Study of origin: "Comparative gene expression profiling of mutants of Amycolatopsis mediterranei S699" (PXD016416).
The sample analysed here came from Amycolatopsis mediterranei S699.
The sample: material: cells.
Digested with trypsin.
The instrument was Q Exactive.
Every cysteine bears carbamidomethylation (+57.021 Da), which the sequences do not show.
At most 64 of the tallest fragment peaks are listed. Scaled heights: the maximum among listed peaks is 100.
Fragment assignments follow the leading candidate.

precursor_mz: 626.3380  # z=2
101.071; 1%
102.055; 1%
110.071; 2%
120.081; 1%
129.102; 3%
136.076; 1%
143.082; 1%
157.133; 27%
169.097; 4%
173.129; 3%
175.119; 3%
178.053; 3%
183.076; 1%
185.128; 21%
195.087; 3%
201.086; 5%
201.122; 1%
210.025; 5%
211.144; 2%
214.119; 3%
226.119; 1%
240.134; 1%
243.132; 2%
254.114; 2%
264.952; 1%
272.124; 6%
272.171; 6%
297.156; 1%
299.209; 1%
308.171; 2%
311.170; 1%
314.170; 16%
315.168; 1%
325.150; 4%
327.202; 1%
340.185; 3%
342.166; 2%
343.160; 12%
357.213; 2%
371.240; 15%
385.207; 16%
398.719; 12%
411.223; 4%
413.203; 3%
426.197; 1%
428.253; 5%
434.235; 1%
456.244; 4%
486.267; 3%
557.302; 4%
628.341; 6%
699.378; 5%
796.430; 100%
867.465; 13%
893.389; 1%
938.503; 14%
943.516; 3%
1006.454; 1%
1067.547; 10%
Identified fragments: 175.119 y1 +R | 272.171 y2 +P | 371.240 y3 +V | 486.267 y4 +D | 557.302 y5 +A | 628.341 y6 +A | 699.378 y7 +A | 796.430 y8 +P | 398.719 y8^2+ | 867.465 y9 +A | 434.235 y9^2+ | 938.503 y10 +A | 1067.547 y11 +E | 185.128 b2 +AI | 314.170 b3 +E | 385.207 b4 +A | 456.244 b5 +A | 157.133 a2 | 357.213 a4 | 428.253 a5 | 143.082 int. AA | 169.097 int. AP | 183.076 int. EA-H2O | 201.086 int. EA | 214.119 int. AAA | 240.134 int. AAP | 243.132 int. IE | 254.114 int. EAA-H2O | 272.124 int. EAA | 311.170 int. AAPA | 426.197 int. PAAAD | 102.055 Imm-E
Proposed peptide: AIEAAPAAADVPR
Confidence: 0.99
Calculated mass: 1250.6619 Da
Precursor error: -0.4 ppm
Bonds covered: 11 of 12
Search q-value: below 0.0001
Source protein: Phosphomannomutase (RAM_04620, A0A9R0U6B0)
Taxon: Amycolatopsis mediterranei
Measured neutral mass: 1250.661 Da
Order not fixed by the main ion series: A1-I2